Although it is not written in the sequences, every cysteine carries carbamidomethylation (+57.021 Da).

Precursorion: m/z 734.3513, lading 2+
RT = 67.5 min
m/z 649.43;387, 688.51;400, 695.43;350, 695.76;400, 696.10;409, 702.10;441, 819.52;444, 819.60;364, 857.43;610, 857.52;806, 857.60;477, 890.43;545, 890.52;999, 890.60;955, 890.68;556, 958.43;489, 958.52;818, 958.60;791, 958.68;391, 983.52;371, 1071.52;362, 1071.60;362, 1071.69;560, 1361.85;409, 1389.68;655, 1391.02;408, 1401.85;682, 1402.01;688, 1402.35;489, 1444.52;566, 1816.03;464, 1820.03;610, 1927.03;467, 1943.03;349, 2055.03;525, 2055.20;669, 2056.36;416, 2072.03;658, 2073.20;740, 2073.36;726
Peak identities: 890.52 is y(9), 819.52 is y(8), 688.51 is y(7), 649.43 is b(6)
Peptide call: YDDAIAMINAGASR
Match confidence: 45%
Precursor neutral mass: 1466.688 Da

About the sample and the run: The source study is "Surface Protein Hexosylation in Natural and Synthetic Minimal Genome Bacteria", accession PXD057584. Species listed for the study: Mycoplasmoides genitalium G37 and Mycoplasma mycoides subsp. capri str. GM12. Sample conditions: strain: JCVI-Syn3A; material: membrane-enriched cell fraction; genotype: synthetic minimal genome; medium: SP4 medium with 3 mg/mL maltose; time: stationary phase; extract: trypsin/Lys-C digest, C18 cleanup. Digestion enzyme: trypsin. MS instrument: LTQ Orbitrap Velos Pro. Fragment m/z values are accurate only to about 0.5.